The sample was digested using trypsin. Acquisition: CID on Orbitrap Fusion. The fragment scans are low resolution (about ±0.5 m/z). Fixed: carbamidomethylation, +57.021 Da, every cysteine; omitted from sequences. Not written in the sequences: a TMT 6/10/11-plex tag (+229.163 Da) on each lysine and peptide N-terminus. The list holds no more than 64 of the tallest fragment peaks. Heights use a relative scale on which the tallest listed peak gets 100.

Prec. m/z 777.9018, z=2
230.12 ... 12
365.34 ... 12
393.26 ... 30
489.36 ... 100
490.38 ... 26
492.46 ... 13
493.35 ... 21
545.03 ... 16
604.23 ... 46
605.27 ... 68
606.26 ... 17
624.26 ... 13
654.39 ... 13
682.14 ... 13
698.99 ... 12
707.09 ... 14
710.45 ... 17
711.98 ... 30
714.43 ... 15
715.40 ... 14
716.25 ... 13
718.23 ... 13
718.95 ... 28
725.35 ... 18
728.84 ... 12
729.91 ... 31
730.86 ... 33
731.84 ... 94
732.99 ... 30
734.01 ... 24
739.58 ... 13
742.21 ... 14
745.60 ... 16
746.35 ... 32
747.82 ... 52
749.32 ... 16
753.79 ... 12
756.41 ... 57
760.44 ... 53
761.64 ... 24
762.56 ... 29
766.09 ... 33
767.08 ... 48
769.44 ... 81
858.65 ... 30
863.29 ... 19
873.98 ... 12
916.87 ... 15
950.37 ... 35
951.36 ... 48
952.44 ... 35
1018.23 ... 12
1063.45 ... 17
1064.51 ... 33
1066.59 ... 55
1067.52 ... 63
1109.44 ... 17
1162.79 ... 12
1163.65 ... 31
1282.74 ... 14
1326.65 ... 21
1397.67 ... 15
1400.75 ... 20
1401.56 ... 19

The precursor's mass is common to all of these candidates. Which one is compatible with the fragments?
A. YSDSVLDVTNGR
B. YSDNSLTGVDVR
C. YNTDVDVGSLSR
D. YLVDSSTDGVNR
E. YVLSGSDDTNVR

E; YVLSGSDDTNVR. The b and y ions that match come to 3 for A, 4 for B, 3 for C, 4 for D and 13 for E.

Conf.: very high, 99%
Peak annotations: a1+ at 365.34, b1+ at 393.26, y4+ at 489.36, y4+ iso1 at 490.38, b2+ at 492.46, y5+ at 604.23, b3+ at 605.27, b3+ iso1 at 606.26, b5+ at 749.32, y8+ at 863.29, y9+ at 950.37, b7+ at 951.36, b7+ iso1 at 952.44, y10+ at 1063.45, b8+ at 1066.59